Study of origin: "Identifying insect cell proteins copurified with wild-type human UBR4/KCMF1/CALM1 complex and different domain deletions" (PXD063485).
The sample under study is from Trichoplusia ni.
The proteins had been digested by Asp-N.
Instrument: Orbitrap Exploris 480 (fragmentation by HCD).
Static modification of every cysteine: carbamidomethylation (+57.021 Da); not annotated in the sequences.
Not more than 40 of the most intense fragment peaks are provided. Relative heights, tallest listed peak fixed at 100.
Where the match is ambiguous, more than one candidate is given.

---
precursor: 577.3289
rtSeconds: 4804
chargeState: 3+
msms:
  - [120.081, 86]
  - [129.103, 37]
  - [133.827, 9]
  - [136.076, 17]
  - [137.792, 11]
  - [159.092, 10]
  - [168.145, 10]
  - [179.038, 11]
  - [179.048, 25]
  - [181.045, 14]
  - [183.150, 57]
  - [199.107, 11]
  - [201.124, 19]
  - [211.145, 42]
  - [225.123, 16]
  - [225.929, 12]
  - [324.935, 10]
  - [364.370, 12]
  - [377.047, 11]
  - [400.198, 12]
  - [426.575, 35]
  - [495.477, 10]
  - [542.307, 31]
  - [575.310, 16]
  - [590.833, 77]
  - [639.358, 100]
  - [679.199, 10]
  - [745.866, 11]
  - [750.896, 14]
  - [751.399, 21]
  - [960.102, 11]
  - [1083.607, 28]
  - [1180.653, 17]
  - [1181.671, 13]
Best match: [+42.0106]-SLPLPPPLEKKPEDK, probability 60%; or none of these, probability 40%
Measured neutral mass: 1728.965 Da
What each peak is: 129.103 y1-H2O; 225.123 b2-H2O; 542.307 y9++; 590.833 y10++; 639.358 y11++; 1083.607 y9; 1180.653 y10